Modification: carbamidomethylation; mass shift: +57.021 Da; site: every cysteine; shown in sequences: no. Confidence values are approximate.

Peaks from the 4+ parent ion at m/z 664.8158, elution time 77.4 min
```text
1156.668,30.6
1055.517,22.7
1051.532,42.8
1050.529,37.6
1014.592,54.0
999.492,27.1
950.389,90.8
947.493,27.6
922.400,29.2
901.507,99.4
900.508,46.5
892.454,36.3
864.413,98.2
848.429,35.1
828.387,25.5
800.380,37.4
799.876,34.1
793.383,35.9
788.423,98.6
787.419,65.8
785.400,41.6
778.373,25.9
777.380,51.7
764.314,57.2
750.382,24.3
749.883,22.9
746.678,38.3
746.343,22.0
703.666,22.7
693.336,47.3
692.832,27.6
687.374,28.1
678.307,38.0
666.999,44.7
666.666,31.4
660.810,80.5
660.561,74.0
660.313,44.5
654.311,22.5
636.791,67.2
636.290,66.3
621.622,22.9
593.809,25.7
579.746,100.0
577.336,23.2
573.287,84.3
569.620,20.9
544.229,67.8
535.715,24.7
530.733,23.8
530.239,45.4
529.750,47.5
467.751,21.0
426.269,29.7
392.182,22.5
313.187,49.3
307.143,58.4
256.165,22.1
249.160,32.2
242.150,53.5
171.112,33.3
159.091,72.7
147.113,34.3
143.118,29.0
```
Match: (+43.01)-RCEAFGWHAIIVDGHSVEELCK
Est. probability: 99%
Other contenders: none found
Elemental formula: C115H174N34O35S2
Precursor mass error: +0.7 ppm
From protein: Transketolase (TKT, P29401)
Residues: 205-226
Taxon: Homo sapiens
Neutral mass: 2655.234 Da
Peak annotations:
m/z 147.113: y1+
m/z 159.091: immonium W
m/z 307.143: y2+
m/z 529.750: y9++
m/z 535.715: b8-NH3++
m/z 544.229: b8++
m/z 569.620: y15+++
m/z 579.746: b9++
m/z 636.290: b10++
m/z 636.791: y11++
m/z 660.313: b17+++
m/z 660.561: precursor-NH3++++
m/z 660.810: precursor-NH3++++ isotope
m/z 678.307: y5+
m/z 692.832: b11++
m/z 693.336: y12++
m/z 746.343: b19+++
m/z 746.678: b19+++ isotope
m/z 749.883: y13++
m/z 750.382: y13++ isotope
m/z 764.314: b6+
m/z 777.380: y6+
m/z 785.400: y14++
m/z 799.876: b13++
m/z 800.380: b13++ isotope
m/z 828.387: b14++
m/z 864.413: y7+
m/z 922.400: a7+
m/z 950.389: b7+

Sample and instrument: The analysed material came from Homo sapiens. Recorded for this sample: strain: NB4; material: cells; medium: RPMI-1640; method: label-free nanoLC-MS/MS, Q Exactive, Top10 HCD. The protein sample was treated with trypsin for digestion. Fragmentation was done with HCD.